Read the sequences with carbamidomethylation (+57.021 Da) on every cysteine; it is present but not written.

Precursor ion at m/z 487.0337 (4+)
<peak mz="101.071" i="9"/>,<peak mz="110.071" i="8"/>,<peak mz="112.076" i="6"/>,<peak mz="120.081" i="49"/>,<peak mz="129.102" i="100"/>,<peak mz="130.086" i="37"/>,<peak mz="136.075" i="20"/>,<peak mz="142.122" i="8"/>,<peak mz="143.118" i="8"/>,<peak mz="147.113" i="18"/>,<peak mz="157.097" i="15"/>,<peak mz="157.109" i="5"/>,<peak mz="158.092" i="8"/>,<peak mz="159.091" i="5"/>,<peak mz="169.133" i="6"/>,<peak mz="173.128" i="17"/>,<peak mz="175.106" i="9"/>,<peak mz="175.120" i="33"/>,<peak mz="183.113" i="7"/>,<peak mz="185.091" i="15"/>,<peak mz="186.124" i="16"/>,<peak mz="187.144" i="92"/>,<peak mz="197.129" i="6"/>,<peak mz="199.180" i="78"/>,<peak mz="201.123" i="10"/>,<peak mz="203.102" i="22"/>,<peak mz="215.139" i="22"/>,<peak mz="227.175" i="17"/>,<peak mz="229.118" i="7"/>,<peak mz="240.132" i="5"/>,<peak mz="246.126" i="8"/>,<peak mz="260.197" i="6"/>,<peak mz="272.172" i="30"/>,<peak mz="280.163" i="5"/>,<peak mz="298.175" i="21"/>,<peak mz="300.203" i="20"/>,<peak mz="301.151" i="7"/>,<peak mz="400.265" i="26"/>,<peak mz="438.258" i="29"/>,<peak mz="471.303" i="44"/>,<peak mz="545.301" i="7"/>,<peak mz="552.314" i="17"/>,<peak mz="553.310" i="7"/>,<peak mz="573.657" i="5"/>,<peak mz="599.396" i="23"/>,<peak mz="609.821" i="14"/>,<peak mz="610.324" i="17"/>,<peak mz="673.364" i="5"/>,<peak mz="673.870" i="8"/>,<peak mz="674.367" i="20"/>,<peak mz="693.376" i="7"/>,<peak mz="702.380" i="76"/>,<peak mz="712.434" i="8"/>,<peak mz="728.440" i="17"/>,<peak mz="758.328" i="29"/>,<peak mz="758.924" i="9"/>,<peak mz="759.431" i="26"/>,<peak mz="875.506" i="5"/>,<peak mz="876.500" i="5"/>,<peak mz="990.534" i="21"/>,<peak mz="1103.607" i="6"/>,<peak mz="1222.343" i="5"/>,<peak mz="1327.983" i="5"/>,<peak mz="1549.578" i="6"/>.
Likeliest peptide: LLTTIGKDLDFEKAKPR
Probability correct: 99%
Other possibilities: nothing close
PTMs: none | Monoisotopic mass: 1944.1044 Da | Share of listed intensity explained: 64% | Order not fixed by the main ion series: G6-K7
Interpreted peaks:
<peak mz="101.071" i="9"/> ?,<peak mz="110.071" i="8"/> ?,<peak mz="112.076" i="6"/> ?,<peak mz="120.081" i="49"/> Imm-F,<peak mz="129.102" i="100"/> ?,<peak mz="130.086" i="37"/> ?,<peak mz="136.075" i="20"/> ?,<peak mz="142.122" i="8"/> ?,<peak mz="143.118" i="8"/> ?,<peak mz="147.113" i="18"/> ?,<peak mz="157.097" i="15"/> ?,<peak mz="157.109" i="5"/> y1-H2O,<peak mz="158.092" i="8"/> y1-NH3,<peak mz="159.091" i="5"/> ?,<peak mz="169.133" i="6"/> ?,<peak mz="173.128" i="17"/> ?,<peak mz="175.106" i="9"/> int. TT-CO,<peak mz="175.120" i="33"/> y1,<peak mz="183.113" i="7"/> ?,<peak mz="185.091" i="15"/> int. TT-H2O,<peak mz="186.124" i="16"/> int. GK,<peak mz="187.144" i="92"/> int. LT-CO,<peak mz="197.129" i="6"/> int. LT-H2O,<peak mz="199.180" i="78"/> a2,<peak mz="201.123" i="10"/> int. DL-CO,<peak mz="203.102" i="22"/> int. TT,<peak mz="215.139" i="22"/> int. LT,<peak mz="227.175" i="17"/> b2,<peak mz="229.118" i="7"/> int. DL,<peak mz="240.132" i="5"/> ?,<peak mz="246.126" i="8"/> ?,<peak mz="260.197" i="6"/> ?,<peak mz="272.172" i="30"/> y2,<peak mz="280.163" i="5"/> ?,<peak mz="298.175" i="21"/> ?,<peak mz="300.203" i="20"/> y5^2+,<peak mz="301.151" i="7"/> int. GKD,<peak mz="400.265" i="26"/> y3,<peak mz="438.258" i="29"/> y7^2+,<peak mz="471.303" i="44"/> y4,<peak mz="545.301" i="7"/> ?,<peak mz="552.314" i="17"/> y9^2+,<peak mz="553.310" i="7"/> ?,<peak mz="573.657" i="5"/> y15^3+,<peak mz="599.396" i="23"/> y5,<peak mz="609.821" i="14"/> y10^2+,<peak mz="610.324" i="17"/> y10^2+ iso1,<peak mz="673.364" i="5"/> ?,<peak mz="673.870" i="8"/> b12^2+,<peak mz="674.367" i="20"/> ?,<peak mz="693.376" i="7"/> y12-H2O^2+,<peak mz="702.380" i="76"/> y12^2+,<peak mz="712.434" i="8"/> ?,<peak mz="728.440" i="17"/> y6,<peak mz="758.328" i="29"/> ?,<peak mz="758.924" i="9"/> y13^2+,<peak mz="759.431" i="26"/> ?,<peak mz="875.506" i="5"/> y7,<peak mz="876.500" i="5"/> ?,<peak mz="990.534" i="21"/> y8,<peak mz="1103.607" i="6"/> y9,<peak mz="1222.343" i="5"/> ?,<peak mz="1327.983" i="5"/> ?,<peak mz="1549.578" i="6"/> ?.

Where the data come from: Material from Homo sapiens was analysed. Conditions of this sample: strain: ZR-75-1; material: cultured breast cancer cells; health: breast carcinoma cell line; method: label-free LC-MS/MS, Q Exactive. Proteins were subjected to digestion with trypsin. Acquired with HCD fragmentation.